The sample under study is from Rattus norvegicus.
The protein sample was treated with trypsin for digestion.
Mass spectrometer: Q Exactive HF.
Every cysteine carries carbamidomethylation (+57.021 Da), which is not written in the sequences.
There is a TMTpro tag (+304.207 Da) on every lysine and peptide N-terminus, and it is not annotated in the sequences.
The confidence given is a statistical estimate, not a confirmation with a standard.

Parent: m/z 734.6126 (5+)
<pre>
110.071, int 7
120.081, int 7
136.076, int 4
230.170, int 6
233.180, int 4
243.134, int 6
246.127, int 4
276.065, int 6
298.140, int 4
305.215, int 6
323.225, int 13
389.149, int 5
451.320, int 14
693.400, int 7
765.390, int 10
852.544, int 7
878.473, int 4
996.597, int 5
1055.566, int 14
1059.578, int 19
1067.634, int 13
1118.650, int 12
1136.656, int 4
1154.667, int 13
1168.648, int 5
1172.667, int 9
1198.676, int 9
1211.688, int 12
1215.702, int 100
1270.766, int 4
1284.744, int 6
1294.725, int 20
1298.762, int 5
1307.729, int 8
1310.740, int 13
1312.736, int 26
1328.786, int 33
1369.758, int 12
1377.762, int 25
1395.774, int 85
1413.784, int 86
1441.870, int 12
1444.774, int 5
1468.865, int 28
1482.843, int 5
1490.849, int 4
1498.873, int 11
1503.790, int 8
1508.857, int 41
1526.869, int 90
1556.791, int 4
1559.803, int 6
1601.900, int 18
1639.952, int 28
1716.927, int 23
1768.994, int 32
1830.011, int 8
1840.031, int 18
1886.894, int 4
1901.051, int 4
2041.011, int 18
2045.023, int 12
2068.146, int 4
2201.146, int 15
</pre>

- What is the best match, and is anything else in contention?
  KDGSASGTTLLEALDCILPPTRPTDK [99%]

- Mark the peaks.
  451.320: y1, 1118.650: y7, 1215.702: y8, 1328.786: y9, 1441.870: y10, 1601.900: y11, 1716.927: y12, 1830.011: y13, 1901.051: y14, 852.544: b2, 996.597: b4, 1067.634: b5, 1154.667: b6, 1211.688: b7, 1312.736: b8, 1413.784: b9, 1526.869: b10, 1639.952: b11, 1768.994: b12, 1840.031: b13, 2068.146: b15, 1198.676: y8-17, 1136.656: b6-18, 1294.725: b8-18, 1395.774: b9-18, 1508.857: b10-18, 1284.744: a8, 1498.873: a10, 243.134: internal LE, 276.065: internal DC, 389.149: internal LDC, 305.215: whole tag

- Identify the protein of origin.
  Elongation factor 1-alpha 1 (Eef1a1, P62630), residues 219 to 244; it is shared, with other genes numbering 3.

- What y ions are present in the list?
  y1, y7, y8, y9, y10, y11, y12, y13 and y14.

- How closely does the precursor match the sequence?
  With a calculated m/z of 734.6128, the error comes to -0.3 ppm.

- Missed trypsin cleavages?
  Yes, 1; the enzyme did not cut after K1.